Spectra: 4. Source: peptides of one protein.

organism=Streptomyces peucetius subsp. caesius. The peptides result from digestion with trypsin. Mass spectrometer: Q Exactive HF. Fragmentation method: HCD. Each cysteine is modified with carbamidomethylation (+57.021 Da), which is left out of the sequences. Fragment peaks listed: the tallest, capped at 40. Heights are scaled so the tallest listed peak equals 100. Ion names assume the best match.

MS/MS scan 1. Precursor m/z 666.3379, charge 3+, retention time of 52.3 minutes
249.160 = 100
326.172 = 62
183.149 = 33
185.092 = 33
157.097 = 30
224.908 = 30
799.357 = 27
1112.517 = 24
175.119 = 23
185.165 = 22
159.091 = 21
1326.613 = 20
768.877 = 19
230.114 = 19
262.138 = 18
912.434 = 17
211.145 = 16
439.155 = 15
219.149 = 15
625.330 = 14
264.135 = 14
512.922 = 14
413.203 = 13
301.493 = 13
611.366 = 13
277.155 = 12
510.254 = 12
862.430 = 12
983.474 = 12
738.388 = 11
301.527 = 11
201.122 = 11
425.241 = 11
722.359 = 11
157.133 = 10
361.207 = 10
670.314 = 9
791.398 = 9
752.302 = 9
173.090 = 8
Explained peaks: y2 +KD at 262.138 | y3 +V at 361.207 | y6 +GHD at 670.314 | y7 +E at 799.357 | y8 +I at 912.434 | y9 +A at 983.474 | y10 +E at 1112.517 | y12 +DV at 1326.613 | y14(2+) +PL at 768.877 | b2 +YL at 277.155 | a2 at 249.160 | int PLD at 326.172 | int SPLD at 413.203 | int PLDV at 425.241 | int EGHD at 439.155 | int PSPLD at 510.254
Best hit: YLPSPLDVEAIEGHDVKD
Match confidence: secure

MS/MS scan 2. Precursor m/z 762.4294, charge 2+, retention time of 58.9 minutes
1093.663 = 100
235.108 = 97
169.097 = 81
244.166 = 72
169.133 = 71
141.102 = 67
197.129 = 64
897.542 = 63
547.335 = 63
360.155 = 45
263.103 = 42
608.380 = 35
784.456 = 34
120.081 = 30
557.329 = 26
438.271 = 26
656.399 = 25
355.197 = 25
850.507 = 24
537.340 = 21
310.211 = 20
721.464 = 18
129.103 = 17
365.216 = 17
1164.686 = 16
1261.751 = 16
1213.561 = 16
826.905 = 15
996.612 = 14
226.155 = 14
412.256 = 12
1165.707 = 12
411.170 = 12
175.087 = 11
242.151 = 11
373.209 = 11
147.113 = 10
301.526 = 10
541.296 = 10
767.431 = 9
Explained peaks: y1 +K at 147.113 | y2 +P at 244.166 | y3 +E at 373.209 | y5 +AI at 557.329 | y6 +V at 656.399 | y7 +Q at 784.456 | y8 +I at 897.542 | y9 +V at 996.612 | y10 +P at 1093.663 | y10(2+) at 547.335 | y12 +PA at 1261.751 | b2 +DF at 263.103 | b3 +P at 360.155 | y1-H2O at 129.103 | y2-H2O at 226.155 | y3-H2O at 355.197 | y7-NH3 at 767.431 | a2 at 235.108 | int PA-CO at 141.102 | int PA at 169.097 | int PV-CO at 169.133 | int PV at 197.129 | int IQ at 242.151 | int PVI at 310.211 | int PAPV at 365.216 | int IQVA at 412.256 | int PVIQ at 438.271 | int PVIQV at 537.340 | int PVIQVA at 608.380 | immonium F at 120.081
Best hit: DFPAPVIQVAIEPK
Match confidence: secure

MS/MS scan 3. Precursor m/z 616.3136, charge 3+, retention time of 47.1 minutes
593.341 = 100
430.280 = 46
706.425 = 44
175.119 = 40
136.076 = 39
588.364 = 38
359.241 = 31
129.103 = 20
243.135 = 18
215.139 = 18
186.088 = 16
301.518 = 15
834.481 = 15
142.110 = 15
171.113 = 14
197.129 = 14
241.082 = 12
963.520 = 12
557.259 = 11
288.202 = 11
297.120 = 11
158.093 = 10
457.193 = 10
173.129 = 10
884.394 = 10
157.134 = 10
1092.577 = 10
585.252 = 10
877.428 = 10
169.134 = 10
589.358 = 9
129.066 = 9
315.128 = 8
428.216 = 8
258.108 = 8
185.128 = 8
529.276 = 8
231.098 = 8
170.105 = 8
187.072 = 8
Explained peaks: y1 +R at 175.119 | y2 +I at 288.202 | y3 +A at 359.241 | y4 +A at 430.280 | y5 +Y at 593.341 | y6 +L at 706.425 | y7 +Q at 834.481 | y8 +E at 963.520 | y9 +E at 1092.577 | b2 +LE at 243.135 | b4 +GQ at 428.216 | b5 +E at 557.259 | b8 +PTE at 884.394 | y1-NH3 at 158.093 | a2 at 215.139 | int AI-CO at 157.134 | int AI at 185.128 | int GQ at 186.088 | int EG at 187.072 | int TE at 231.098 | int QE at 258.108 | int EGQ-H2O at 297.120 | int EGQ at 315.128 | int EPTE at 457.193 | int PTEEQ at 585.252 | immonium Y at 136.076
Best hit: LEGQEPTEEQLYAAIR
Match confidence: secure

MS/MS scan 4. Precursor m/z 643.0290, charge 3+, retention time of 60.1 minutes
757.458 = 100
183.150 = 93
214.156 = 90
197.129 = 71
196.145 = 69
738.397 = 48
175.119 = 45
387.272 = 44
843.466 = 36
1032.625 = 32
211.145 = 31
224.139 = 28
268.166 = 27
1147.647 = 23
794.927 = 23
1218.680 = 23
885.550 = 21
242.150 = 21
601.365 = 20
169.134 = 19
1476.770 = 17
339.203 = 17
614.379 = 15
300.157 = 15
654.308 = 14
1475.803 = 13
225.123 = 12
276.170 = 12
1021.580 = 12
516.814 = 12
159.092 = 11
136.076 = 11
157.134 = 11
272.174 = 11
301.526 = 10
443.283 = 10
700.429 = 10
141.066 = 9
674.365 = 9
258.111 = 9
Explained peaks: y1 +R at 175.119 | y3 +LV at 387.272 | y5 +VD at 601.365 | y6 +V at 700.429 | y7 +G at 757.458 | y8 +K at 885.550 | y8(2+) at 443.283 | y9 +F at 1032.625 | y9(2+) at 516.814 | y10 +D at 1147.647 | y11 +A at 1218.680 | y12(2+) +E at 674.365 | y14 +GA at 1475.803 | y14(2+) at 738.397 | y15(2+) +I at 794.927 | y16(2+) +P at 843.466 | b2 +QL at 242.150 | b3 +P at 339.203 | b2-H2O at 224.139 | b2-NH3 at 225.123 | a2 at 214.156 | int LP-CO at 183.150 | int LP at 211.145 | int GAE at 258.111 | int PIG at 268.166 | int FK at 276.170
Best hit: QLPIGAEADFKGVVDLVR
Match confidence: secure

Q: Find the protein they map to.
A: Elongation factor G (fusA, A0ABY6IAE1).

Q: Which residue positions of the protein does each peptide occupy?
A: QLPIGAEADFKGVVDLVR (168-185), LEGQEPTEEQLYAAIR (237-252), YLPSPLDVEAIEGHDVKD (290-307), DFPAPVIQVAIEPK (415-428).

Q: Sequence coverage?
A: Coverage by residue: 66 of 708 (9%).